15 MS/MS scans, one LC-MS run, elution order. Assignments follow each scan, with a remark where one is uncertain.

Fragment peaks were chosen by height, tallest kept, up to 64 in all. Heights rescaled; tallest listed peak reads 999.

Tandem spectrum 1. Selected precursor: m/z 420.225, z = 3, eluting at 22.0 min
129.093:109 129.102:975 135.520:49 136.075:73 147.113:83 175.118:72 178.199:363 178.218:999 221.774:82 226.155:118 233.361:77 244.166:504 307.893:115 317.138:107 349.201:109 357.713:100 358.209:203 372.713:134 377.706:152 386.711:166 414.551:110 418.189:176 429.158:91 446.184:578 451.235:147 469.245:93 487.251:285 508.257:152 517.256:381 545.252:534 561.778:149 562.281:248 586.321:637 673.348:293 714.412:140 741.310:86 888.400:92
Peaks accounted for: y1 +K = 147.113 | y2 +P = 244.166 | y3 +N = 358.209 | y4 +E = 487.251 | y5 +V = 586.321 | y6 +K = 714.412 | y6²⁺ = 357.713 | b2 +C[+57.0215]R = 317.138 | b3 +E = 446.184 | b4 +V = 545.252 | b5 +K = 673.348 | b6²⁺ +V = 386.711 | b7²⁺ +E = 451.235 | b8²⁺ +N = 508.257 | y1-H2O = 129.102 | y2-H2O = 226.155 | y4-H2O = 469.245 | y6-NH3²⁺ = 349.201 | b3-NH3 = 429.158 | b6-H2O²⁺ = 377.706 | a3 = 418.189 | a4 = 517.256 | p-NH3³⁺ = 414.551
Leading candidate: C[+57.0215]REVKVENPK (firm, 99%)
Mods: carbamidomethylation on C1
Explained intensity: 70%
Bonds covered: 8 of 9

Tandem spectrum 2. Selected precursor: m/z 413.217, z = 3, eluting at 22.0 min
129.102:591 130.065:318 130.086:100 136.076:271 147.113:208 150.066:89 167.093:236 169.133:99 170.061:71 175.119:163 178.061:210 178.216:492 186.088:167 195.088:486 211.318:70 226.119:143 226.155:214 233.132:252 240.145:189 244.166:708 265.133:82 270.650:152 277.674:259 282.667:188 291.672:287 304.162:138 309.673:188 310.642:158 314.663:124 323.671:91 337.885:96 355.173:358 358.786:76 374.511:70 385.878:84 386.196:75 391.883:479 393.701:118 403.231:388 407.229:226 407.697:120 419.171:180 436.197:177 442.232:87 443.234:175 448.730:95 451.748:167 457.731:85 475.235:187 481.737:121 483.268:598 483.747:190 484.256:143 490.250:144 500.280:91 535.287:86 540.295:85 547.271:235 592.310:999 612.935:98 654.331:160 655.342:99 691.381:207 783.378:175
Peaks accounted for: y1 +K = 147.113 | y2 +P = 244.166 | y3 +Y = 407.229 | y4 +Q = 535.287 | y5 +G = 592.310 | y6 +V = 691.381 | b3 +RM[+15.9949]D = 419.171 | b4 +K = 547.271 | b5²⁺ +V = 323.671 | y1-H2O = 129.102 | y1-NH3 = 130.086 | y2-H2O = 226.155 | b2-CH4SO = 240.145 | b3-CH4SO = 355.173 | b4-CH4SO = 483.268 | b4-H2O²⁺ = 265.133 | b5-H2O²⁺ = 314.663 | b7-NH3²⁺ = 407.697 | p-CH4SO³⁺ = 391.883 | immonium Y = 136.076
Leading candidate: RM[+15.9949]DKVGQYPK (firm, 99%)
Mods: oxidation on M2
Explained intensity: 45%
Bonds covered: 7 of 9

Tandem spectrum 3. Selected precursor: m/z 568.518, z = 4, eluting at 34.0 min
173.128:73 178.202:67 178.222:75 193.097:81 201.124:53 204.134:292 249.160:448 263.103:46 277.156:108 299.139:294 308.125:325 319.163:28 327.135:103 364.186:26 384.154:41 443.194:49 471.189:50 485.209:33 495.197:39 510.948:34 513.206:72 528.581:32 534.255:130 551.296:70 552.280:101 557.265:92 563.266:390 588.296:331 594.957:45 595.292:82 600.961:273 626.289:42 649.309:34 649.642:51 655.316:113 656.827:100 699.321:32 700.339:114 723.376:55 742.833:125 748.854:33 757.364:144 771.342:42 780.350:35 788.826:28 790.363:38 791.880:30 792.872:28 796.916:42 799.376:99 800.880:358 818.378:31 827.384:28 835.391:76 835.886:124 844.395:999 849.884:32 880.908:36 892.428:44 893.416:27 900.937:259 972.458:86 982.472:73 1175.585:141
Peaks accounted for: y2 +GK = 204.134 | y3 +D = 319.163 | y10 = 1175.585 | y10²⁺ = 588.296 | y11²⁺ +H = 656.827 | y12²⁺ +S = 700.339 | y13²⁺ +N = 757.364 | y14²⁺ +S = 800.880 | y14³⁺ = 534.255 | y15²⁺ +S = 844.395 | y15³⁺ = 563.266 | y16²⁺ +L = 900.937 | y16³⁺ = 600.961 | y17²⁺ +Y = 982.472 | y17³⁺ = 655.316 | b3 +SGY = 308.125 | b4 +Y = 471.189 | y13-NH3²⁺ = 748.854 | y14-H2O²⁺ = 791.880 | y15-H2O²⁺ = 835.391 | y15-NH3²⁺ = 835.886 | y16-NH3²⁺ = 892.428 | a4 = 443.194 | internal LS-CO = 173.128 | internal LS = 201.124 | internal YL-CO = 249.160 | internal YL = 277.156 | internal YY-CO = 299.139 | internal YY = 327.135 | internal YLS = 364.186 | internal GYY = 384.154
Leading candidate: SGYYLSSNSHPLRTTC[+57.0215]QDGK (firm, 99%)
Mods: carbamidomethylation on C16
Explained intensity: 76%
Bonds covered: 10 of 19

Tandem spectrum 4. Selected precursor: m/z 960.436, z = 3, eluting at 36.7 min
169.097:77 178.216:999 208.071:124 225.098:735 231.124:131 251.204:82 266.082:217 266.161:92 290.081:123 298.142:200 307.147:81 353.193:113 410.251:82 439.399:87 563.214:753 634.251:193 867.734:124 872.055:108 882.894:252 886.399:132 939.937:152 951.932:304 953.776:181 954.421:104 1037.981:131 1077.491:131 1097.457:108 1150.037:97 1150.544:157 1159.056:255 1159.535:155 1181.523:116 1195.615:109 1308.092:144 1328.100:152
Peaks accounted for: y2 +C[+57.0215]S = 266.082 | y5 +PAE = 563.214 | y6 +A = 634.251 | y24²⁺ = 1328.100 | b2 +SH = 225.098 | b3 +K = 353.193 | b9 = 1077.491 | b21²⁺ = 1159.056 | b16-NH3²⁺ = 886.399 | b21-H2O²⁺ = 1150.037 | b21-NH3²⁺ = 1150.544 | p-H2O³⁺ = 954.421 | internal AP = 169.097 | internal HK = 266.161 | internal EC[+57.0215] = 290.081 | internal PAE = 298.142
Leading candidate: SHKSYSC[+57.0215]QVTHEGSTVEKTVAPAEC[+57.0215]S (tentative, 60%)

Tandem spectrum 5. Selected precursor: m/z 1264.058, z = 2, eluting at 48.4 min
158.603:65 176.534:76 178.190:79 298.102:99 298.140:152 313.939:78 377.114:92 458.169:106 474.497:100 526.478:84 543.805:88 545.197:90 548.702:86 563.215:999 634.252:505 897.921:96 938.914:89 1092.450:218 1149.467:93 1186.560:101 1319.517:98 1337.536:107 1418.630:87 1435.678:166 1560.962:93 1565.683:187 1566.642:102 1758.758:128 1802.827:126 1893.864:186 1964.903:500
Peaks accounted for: y5 = 563.215 | y6 +A = 634.252 | y14 = 1435.678 | y17 +THE = 1802.827 | b9 = 1092.450 | b10 +G = 1149.467 | b12 +ST = 1337.536 | b17 = 1893.864 | b18 +A = 1964.903 | y3-H2O = 377.114 | internal PAE = 298.140 | internal PAEC[+57.0215] = 458.169
Leading candidate: SYSC[+57.0215]QVTHEGSTVEKTVAPAEC[+57.0215]S (good, 90%)
Mods: carbamidomethylation on C4 and carbamidomethylation on C22
Explained intensity: 64%
Bonds covered: 6 of 22

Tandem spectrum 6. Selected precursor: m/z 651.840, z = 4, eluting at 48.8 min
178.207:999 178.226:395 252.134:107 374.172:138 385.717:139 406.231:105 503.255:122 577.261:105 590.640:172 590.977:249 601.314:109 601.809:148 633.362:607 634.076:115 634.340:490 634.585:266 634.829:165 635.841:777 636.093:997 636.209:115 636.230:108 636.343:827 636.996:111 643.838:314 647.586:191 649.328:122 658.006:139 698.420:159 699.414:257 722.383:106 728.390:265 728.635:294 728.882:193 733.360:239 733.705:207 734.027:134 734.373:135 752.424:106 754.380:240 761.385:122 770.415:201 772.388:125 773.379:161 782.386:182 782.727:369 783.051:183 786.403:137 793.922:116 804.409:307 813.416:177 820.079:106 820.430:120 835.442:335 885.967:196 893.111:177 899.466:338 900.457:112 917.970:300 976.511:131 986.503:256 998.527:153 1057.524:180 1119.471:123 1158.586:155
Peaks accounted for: y5 = 633.362 | y6 +H = 770.415 | y6²⁺ = 385.717 | y7 +E = 899.466 | y8 +V = 998.527 | y15³⁺ = 590.640 | b8 = 835.442 | b14²⁺ = 754.380 | b14³⁺ = 503.255 | b17²⁺ +VVE = 917.970 | b18²⁺ +H = 986.503 | b18³⁺ = 658.006 | b20³⁺ +PE = 733.360 | b21³⁺ +F = 782.386 | b22³⁺ +L = 820.079 | p-CH4SO⁴⁺ = 635.841 | p-NH3⁴⁺ = 647.586 | internal PEF = 374.172 | y15³⁺ isotope = 590.977 | p-CH4SO⁴⁺ isotope = 636.093 | p-CH4SO⁴⁺ 2nd isotope = 636.343 | b21³⁺ isotope = 782.727
Leading candidate: APQGRVPEARPNSM[+15.9949]VVEHPEFLK (good, 90%)
Mods: oxidation on M14
Explained intensity: 46%
Bonds covered: 9 of 22
Protein match: Gelsolin (GSN, F7HP21)
Residues: 66-88
Taxon: Macaca mulatta

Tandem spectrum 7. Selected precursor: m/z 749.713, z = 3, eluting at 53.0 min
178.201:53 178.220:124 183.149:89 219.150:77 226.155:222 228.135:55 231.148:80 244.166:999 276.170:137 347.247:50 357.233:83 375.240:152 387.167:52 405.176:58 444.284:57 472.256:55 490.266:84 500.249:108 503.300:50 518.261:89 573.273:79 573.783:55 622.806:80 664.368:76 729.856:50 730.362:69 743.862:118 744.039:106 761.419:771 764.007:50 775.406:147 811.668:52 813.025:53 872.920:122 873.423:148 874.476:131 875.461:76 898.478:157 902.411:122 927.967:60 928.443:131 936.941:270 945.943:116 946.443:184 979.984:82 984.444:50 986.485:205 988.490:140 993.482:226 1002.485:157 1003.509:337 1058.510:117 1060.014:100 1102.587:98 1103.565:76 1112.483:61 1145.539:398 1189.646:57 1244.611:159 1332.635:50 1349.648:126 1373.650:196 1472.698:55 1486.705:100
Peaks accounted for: y2 +PK = 244.166 | y4 +SL = 444.284 | y6 +GY = 664.368 | y7 +P = 761.419 | y8 +H = 898.478 | y9 +C[+57.0215] = 1058.510 | y10 +S = 1145.539 | y10²⁺ = 573.273 | y11 +V = 1244.611 | y11²⁺ = 622.806 | y12 +E = 1373.650 | y13 +V = 1472.698 | y16²⁺ +GNT = 872.920 | y17²⁺ +Q = 936.941 | y18²⁺ +V = 986.485 | y19²⁺ +F = 1060.014 | b2 +KF = 276.170 | b3 +V = 375.240 | b4 +Q = 503.300 | b7 +GNT = 775.406 | b8 +V = 874.476 | b9 +E = 1003.509 | b10 +V = 1102.587 | b12 +SC[+57.0215] = 1349.648 | b13 +H = 1486.705 | b13²⁺ = 743.862 | b17²⁺ = 945.943 | b18²⁺ +L = 1002.485 | y2-H2O = 226.155 | y17-NH3²⁺ = 928.443 | b3-H2O = 357.233 | b12-NH3 = 1332.635 | b18-H2O²⁺ = 993.482 | a3 = 347.247 | p-NH3³⁺ = 744.039 | internal VQ = 228.135 | internal PGYS = 405.176 | internal PGYSL = 518.261 | y16²⁺ isotope = 873.423 | b17²⁺ isotope = 946.443
Leading candidate: KFVQGNTVEVSC[+57.0215]HPGYSLPK (firm, 99%)
Mods: carbamidomethylation on C12
Explained intensity: 80%
Bonds covered: 15 of 19

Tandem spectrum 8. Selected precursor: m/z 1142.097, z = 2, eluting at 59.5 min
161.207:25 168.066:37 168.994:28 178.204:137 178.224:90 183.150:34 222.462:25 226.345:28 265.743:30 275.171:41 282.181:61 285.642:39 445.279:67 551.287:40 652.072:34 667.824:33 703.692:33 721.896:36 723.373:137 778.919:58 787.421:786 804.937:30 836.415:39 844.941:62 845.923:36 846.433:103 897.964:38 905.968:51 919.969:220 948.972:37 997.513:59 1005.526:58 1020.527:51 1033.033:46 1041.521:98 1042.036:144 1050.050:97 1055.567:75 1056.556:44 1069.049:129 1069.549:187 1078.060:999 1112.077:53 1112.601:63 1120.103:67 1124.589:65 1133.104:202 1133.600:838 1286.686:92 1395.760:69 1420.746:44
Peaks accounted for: y2 +QK = 275.171 | y4 +GL = 445.279 | y8 = 846.433 | y12 = 1286.686 | y13²⁺ +R = 721.896 | y14²⁺ +M = 787.421 | y15²⁺ +D = 844.941 | y19²⁺ = 1050.050 | b3 +LAP = 282.181 | b9 = 997.513 | b17²⁺ = 919.969 | b20²⁺ +GLQ = 1069.049 | y15-NH3²⁺ = 836.415 | y19-NH3²⁺ = 1041.521 | b13-NH3 = 1420.746 | p-H2O²⁺ = 1133.104 | p-NH3²⁺ = 1133.600 | b20²⁺ isotope = 1069.549
Leading candidate: LAPLAEDMRGNLRGNTEGLQK (firm, 99%)
Mods: none
Explained intensity: 54%
Bonds covered: 10 of 20

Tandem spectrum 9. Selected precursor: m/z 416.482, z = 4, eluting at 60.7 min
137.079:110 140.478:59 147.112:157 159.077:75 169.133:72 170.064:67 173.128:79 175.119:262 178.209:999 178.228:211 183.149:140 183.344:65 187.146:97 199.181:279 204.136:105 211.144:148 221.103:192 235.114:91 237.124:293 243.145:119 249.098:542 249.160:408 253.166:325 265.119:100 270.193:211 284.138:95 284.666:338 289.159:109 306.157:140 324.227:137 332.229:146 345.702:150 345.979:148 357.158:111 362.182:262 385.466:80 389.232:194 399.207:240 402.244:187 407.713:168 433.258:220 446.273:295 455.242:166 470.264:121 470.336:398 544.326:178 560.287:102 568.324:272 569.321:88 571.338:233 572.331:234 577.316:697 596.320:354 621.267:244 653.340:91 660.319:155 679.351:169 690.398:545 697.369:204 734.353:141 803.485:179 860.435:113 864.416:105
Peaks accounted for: y1 +K = 147.112 | y2 +G = 204.136 | y3 +K = 332.229 | y4 +N = 446.273 | y5 +M = 577.316 | y5²⁺ = 289.159 | y6 +I = 690.398 | y6²⁺ = 345.702 | y7 +L = 803.485 | y7²⁺ = 402.244 | b2 +IR = 270.193 | b3 +Y = 433.258 | b4 +Y = 596.320 | b5 +T = 697.369 | b6 +Y = 860.435 | y5-NH3 = 560.287 | b2-NH3 = 253.166 | b5-H2O = 679.351 | a4 = 568.324
Leading candidate: IRYYTYLIMNKGK (firm, 99%)
Mods: none
Explained intensity: 35%
Bonds covered: 11 of 12

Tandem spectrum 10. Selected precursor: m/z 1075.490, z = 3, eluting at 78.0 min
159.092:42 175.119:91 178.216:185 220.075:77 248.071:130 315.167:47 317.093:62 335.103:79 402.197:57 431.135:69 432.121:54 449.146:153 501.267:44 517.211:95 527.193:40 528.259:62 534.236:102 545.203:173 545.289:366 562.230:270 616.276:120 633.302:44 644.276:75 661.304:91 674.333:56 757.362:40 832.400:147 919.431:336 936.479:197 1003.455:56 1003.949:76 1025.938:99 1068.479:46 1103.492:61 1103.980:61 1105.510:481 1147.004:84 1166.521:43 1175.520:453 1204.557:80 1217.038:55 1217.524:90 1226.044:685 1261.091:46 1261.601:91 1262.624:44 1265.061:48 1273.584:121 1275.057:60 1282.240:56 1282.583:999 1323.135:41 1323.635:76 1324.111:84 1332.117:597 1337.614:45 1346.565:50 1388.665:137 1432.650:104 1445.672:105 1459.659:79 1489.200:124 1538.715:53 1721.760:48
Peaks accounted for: y1 +R = 175.119 | y4 +PIC[+57.0215] = 545.289 | y5 +E = 674.333 | y7 +GT = 832.400 | y8 +S = 919.431 | y9 +W = 1105.510 | y11 +GV = 1261.601 | y17²⁺ = 1003.455 | y19²⁺ +AE = 1103.492 | y20²⁺ +S = 1147.004 | y21²⁺ +G = 1175.520 | y22²⁺ +T = 1226.044 | y23²⁺ +L = 1282.583 | y24²⁺ +V = 1332.117 | y25²⁺ +L = 1388.665 | y27²⁺ +SN = 1489.200 | b2 +C[+57.0215]S = 248.071 | b3 +S = 335.103 | b4 +N = 449.146 | b5 +L = 562.230 | b6 +V = 661.304 | b27²⁺ = 1445.672 | y4-NH3 = 528.259 | y21-H2O²⁺ = 1166.521 | y22-NH3²⁺ = 1217.524 | y23-H2O²⁺ = 1273.584 | b3-H2O = 317.093 | b4-H2O = 431.135 | b4-NH3 = 432.121 | b5-NH3 = 545.203 | b6-NH3 = 644.276 | b7-NH3 = 757.362 | b23-NH3²⁺ = 1217.038 | a2 = 220.075 | a5 = 534.236 | a6 = 633.302 | internal SNL = 315.167 | internal SSNL = 402.197 | immonium W = 159.092 | y17²⁺ isotope = 1003.949
Leading candidate: C[+57.0215]SSNLVLTGSAEREC[+57.0215]QGNGVWSGTEPIC[+57.0215]R (firm, 99%)
Mods: carbamidomethylation on C1, carbamidomethylation on C15 and carbamidomethylation on C28
Explained intensity: 79%
Bonds covered: 18 of 28

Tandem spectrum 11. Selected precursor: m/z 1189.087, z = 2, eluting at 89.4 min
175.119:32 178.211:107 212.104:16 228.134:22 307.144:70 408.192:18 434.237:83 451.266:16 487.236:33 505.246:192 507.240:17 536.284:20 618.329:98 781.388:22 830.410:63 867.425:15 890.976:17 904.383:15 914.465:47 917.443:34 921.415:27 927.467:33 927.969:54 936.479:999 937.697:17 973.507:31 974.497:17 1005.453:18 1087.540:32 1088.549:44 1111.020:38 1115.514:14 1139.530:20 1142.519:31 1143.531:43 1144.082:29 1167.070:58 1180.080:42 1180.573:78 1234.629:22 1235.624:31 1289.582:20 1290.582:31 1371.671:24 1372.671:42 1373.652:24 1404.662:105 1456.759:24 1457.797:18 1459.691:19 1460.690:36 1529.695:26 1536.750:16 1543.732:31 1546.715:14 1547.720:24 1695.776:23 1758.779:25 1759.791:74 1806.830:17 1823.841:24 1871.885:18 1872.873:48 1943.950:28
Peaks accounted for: y1 +R = 175.119 | y4 +GTT = 434.237 | y8 = 921.415 | y12 = 1404.662 | y16²⁺ = 936.479 | b2 +LN = 228.134 | b8 = 973.507 | b12 = 1456.759 | b16 = 1943.950 | y8-NH3 = 904.383 | y11-H2O = 1289.582 | y11-NH3 = 1290.582 | y13-NH3 = 1543.732 | y16-H2O²⁺ = 927.467 | y16-NH3²⁺ = 927.969 | p-H2O²⁺ = 1180.080 | p-NH3²⁺ = 1180.573
Leading candidate: LNYDPTIRPIC[+57.0215]LPC[+57.0215]TEGTTR (good, 90%)
Mods: carbamidomethylation on C11 and carbamidomethylation on C14
Explained intensity: 50%
Bonds covered: 6 of 19
Further peaks fit a co-eluting peptide: VGPNSVQC[+57.0215]YHFGLSPDLPTC[+57.0215]K/2 at m/z 1188.56, with y2 = 307.144 | y3 = 408.192 | y4 = 505.246 | y5 = 618.329 | y7 = 830.410 | y8 = 917.443 | b9 = 1005.453 | y10 = 1087.540 | y12 = 1371.671 | b14 = 1546.715 | b17 = 1871.885

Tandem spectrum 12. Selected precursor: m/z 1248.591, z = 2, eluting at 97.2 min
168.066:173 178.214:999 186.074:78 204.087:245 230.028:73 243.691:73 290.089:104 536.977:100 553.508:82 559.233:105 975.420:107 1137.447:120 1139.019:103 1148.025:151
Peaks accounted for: b5 = 559.233 | b10 = 1137.447 | b22-NH3²⁺ = 1139.019
Leading candidate: ADDKEAC[+57.0215]FAEEGPKFVAASQAALA (tentative, 60%)

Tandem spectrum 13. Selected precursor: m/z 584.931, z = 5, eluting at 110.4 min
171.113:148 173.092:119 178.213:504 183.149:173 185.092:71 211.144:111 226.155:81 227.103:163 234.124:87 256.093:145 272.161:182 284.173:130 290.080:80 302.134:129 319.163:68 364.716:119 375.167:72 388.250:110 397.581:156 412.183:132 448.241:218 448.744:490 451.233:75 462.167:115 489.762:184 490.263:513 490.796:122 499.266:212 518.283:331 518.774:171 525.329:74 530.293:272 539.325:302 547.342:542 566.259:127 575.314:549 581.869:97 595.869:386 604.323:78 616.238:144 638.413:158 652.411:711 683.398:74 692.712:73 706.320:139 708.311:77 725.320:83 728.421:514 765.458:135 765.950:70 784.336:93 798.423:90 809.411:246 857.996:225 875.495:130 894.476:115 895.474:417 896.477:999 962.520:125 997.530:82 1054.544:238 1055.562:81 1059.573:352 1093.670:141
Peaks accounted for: y2 +HK = 284.173 | y4 +PH = 518.283 | y6 +PL = 728.421 | y6²⁺ = 364.716 | y7 +F = 875.495 | y8 +S = 962.520 | y9 +P = 1059.573 | y9²⁺ = 530.293 | y14²⁺ = 809.411 | b2 +LP = 211.144 | b9²⁺ = 490.796 | b10 +L = 1093.670 | b10²⁺ = 547.342 | b11²⁺ +P = 595.869 | b11³⁺ = 397.581 | b12²⁺ +L = 652.411 | b14²⁺ +PE = 765.458 | b16²⁺ +AN = 857.996 | a2 = 183.149 | internal PEAN = 412.183
Leading candidate: LPSLRKGEVLPLPEANFPSFPLPHHK (firm, 99%)
Mods: none
Explained intensity: 38%
Bonds covered: 13 of 25

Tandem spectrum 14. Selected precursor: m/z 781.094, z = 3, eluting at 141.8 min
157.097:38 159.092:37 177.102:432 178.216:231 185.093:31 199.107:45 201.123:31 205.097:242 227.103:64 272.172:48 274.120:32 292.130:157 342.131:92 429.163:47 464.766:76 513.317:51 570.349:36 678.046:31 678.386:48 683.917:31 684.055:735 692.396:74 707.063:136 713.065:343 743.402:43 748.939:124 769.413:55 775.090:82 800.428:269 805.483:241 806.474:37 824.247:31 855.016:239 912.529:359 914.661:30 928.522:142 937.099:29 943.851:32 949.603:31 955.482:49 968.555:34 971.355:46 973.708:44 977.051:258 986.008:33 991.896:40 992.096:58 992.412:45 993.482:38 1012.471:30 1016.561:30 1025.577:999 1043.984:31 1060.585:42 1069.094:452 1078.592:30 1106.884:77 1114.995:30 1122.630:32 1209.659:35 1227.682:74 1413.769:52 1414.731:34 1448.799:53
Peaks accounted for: y2 +PR = 272.172 | y4 +QL = 513.317 | y6 +TE = 743.402 | y7 +G = 800.428 | y8 +K = 928.522 | y8²⁺ = 464.766 | y10 +WL = 1227.682 | y11²⁺ +R = 692.396 | y12²⁺ +I = 748.939 | y13²⁺ +L = 805.483 | y14²⁺ +V = 855.016 | y15²⁺ +D = 912.529 | y16²⁺ +E = 977.051 | y17²⁺ +P = 1025.577 | y17³⁺ = 684.055 | y18²⁺ +S = 1069.094 | y18³⁺ = 713.065 | b2 +GF = 205.097 | b3 +S = 292.130 | y18-NH3²⁺ = 1060.585 | b3-H2O = 274.120 | a2 = 177.102 | p-H2O³⁺ = 775.090 | internal SP-CO = 157.097 | internal SP = 185.093 | internal PE-CO = 199.107 | internal PE = 227.103 | internal PED = 342.131 | internal SPED = 429.163 | immonium W = 159.092
Leading candidate: GFSPEDVLIRWLKGTEQLPR (firm, 99%)
Mods: none
Explained intensity: 78%
Bonds covered: 14 of 19

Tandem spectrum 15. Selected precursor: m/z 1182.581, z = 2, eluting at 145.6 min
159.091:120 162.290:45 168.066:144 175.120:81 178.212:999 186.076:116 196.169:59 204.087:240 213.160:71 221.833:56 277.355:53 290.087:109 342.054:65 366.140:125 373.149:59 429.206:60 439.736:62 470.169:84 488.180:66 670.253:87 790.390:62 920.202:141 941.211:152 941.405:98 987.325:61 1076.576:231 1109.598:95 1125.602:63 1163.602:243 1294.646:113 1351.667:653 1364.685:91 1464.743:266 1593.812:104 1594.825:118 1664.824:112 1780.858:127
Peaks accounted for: y1 +R = 175.120 | y8 = 1076.576 | y9 +S = 1163.602 | y10 +M = 1294.646 | y11 +G = 1351.667 | y12 +I = 1464.743 | y13 +E = 1593.812 | y14 +A = 1664.824 | b2 +IV = 213.160 | b16-H2O = 1780.858 | internal EGW = 373.149 | internal EGWD = 488.180 | immonium W = 159.091 | y13 isotope = 1594.825
Leading candidate: IVEGWDAEIGMSPWQVMLFR (good, 90%)
Mods: none
Explained intensity: 44%
Bonds covered: 9 of 19

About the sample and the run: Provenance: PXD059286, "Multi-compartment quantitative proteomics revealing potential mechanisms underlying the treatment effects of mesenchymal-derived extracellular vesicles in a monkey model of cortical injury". The sample originates from Macaca mulatta. Conditions of this sample: material: depleted plasma; health: cortical injury of primary motor cortex; time: 14 days after injury (before second infusion). Proteolysis was carried out with trypsin. Data were collected with HCD fragmentation on Orbitrap Fusion Lumos.